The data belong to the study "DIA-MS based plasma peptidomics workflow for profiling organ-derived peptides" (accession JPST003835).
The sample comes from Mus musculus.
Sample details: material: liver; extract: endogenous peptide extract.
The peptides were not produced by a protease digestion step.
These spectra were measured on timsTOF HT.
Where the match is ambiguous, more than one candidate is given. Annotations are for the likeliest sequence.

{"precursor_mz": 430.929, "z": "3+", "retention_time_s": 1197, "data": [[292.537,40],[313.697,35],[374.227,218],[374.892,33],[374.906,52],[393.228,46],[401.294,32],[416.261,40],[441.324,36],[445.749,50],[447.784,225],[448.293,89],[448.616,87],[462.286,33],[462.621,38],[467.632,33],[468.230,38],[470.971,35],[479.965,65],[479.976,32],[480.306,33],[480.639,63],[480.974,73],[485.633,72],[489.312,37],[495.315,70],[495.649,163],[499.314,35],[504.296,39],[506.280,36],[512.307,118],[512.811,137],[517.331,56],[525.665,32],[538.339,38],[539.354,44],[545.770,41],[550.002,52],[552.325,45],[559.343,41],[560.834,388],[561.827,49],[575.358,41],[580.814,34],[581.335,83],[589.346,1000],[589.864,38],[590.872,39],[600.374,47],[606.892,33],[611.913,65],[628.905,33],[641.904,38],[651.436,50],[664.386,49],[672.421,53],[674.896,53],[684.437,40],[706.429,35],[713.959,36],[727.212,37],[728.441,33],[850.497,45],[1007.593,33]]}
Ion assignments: 589.346 -> y10++; 560.834 -> y9++; 447.784 -> y7++; 374.227 -> y9+++; 512.811 -> y8++ 13C; 512.307 -> y8++; 651.436 -> y5; 445.749 -> b8++; 552.325 -> y9-NH3++; 538.339 -> y4; 401.294 -> y3
Suggested sequence: LGPESRIHLLR 99%
PTMs: none; Chemical formula: C57H99N19O15; Monoisotopic mass: 1289.7568 Da; Matched intensity: 48%; Bond coverage: 7 of 10; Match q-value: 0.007; Precursor neutral mass: 1289.765 Da